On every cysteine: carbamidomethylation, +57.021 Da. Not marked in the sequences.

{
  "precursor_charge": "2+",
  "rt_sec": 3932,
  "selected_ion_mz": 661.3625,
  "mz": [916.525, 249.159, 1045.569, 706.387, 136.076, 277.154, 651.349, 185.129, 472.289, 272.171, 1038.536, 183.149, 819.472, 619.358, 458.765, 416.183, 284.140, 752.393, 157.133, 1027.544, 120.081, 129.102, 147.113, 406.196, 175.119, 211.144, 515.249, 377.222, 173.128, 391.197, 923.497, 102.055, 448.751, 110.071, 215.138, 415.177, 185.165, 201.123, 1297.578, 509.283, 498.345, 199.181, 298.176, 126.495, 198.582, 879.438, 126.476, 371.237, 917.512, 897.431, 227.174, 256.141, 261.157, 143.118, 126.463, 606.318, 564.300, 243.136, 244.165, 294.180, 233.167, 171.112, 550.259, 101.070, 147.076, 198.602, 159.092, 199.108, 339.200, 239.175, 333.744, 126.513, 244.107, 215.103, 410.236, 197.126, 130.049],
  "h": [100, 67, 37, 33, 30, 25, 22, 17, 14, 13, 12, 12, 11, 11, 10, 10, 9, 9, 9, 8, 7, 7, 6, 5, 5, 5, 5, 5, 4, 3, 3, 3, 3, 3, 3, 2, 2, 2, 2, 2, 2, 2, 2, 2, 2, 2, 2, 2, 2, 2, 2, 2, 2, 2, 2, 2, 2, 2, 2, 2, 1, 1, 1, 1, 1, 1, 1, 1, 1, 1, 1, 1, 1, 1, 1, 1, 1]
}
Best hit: YIEPISFTVPR
Reliability: high, 99%
Runners-up: none in contention
PTMs: none | Formula: C63H96N14O17 | Mass error: +2.0 ppm | Intensity explained: 68% | Protein match: Coronin (SMACR_02227, A0A8S8ZN49) | Protein's organism: Sordaria macrospora | Measured neutral mass: 1320.710 Da
Peak labels:
- imm. E, 102.055
- imm. F, 120.081
- imm. Y, 136.076
- internal-IS-CO, 173.128
- y1+, 175.119
- internal-PI-CO, 183.149
- internal-VP, 197.126
- internal-IS, 201.123
- internal-PI, 211.144
- internal-IE-CO, 215.138
- internal-IE, 243.136
- a2+, 249.159
- y2+, 272.171
- b2+, 277.154
- internal-PIS, 298.176
- y3+, 371.237
- b3+, 406.196
- y7++, 410.236
- y8++, 458.765
- y4+, 472.289
- y5+, 619.358
- y6+, 706.387
- y7+, 819.472
- y8+, 916.525
- y9+, 1045.569

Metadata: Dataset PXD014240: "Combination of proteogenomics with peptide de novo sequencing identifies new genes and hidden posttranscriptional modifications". Organism: Sordaria macrospora. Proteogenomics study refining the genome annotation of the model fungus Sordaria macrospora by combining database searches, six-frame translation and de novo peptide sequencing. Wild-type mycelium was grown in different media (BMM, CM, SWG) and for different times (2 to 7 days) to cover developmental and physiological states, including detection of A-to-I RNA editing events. Sample details: strain: R19027 (wild type); genotype: wild type; genome: PRJNA391581; material: mycelium; time: 7 days; medium: BMM liquid medium; method: trypsin digestion, pH 8. enzyme=trypsin.